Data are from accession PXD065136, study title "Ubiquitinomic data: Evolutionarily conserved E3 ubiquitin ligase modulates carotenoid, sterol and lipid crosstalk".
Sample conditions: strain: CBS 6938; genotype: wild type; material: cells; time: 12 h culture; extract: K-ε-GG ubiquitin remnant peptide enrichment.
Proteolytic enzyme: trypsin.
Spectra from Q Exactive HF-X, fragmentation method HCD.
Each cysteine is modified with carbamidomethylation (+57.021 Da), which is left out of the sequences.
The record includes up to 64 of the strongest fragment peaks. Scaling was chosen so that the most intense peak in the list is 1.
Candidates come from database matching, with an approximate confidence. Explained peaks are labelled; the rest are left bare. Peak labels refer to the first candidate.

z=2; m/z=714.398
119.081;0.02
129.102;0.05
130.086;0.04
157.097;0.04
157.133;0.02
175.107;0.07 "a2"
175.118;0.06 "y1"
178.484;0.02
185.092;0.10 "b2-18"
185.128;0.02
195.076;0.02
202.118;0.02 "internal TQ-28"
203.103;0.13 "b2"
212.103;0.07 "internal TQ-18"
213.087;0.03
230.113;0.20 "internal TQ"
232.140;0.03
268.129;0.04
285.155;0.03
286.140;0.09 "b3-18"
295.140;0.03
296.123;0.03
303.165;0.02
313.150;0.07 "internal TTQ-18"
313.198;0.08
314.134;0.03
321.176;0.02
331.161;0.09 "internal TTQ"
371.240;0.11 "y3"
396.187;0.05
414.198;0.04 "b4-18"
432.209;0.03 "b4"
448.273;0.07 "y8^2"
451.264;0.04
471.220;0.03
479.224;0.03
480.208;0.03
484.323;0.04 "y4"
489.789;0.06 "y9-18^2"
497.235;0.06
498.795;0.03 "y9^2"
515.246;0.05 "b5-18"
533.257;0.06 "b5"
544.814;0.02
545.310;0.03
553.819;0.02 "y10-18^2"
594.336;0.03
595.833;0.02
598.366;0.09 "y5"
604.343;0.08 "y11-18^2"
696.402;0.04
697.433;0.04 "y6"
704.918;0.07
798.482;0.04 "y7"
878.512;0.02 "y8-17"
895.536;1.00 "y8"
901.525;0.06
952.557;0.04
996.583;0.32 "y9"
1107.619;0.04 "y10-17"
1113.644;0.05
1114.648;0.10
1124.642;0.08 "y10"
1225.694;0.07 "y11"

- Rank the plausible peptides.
  TTTQTPTVNLPVR
P(correct): 99%
Not ruled out: none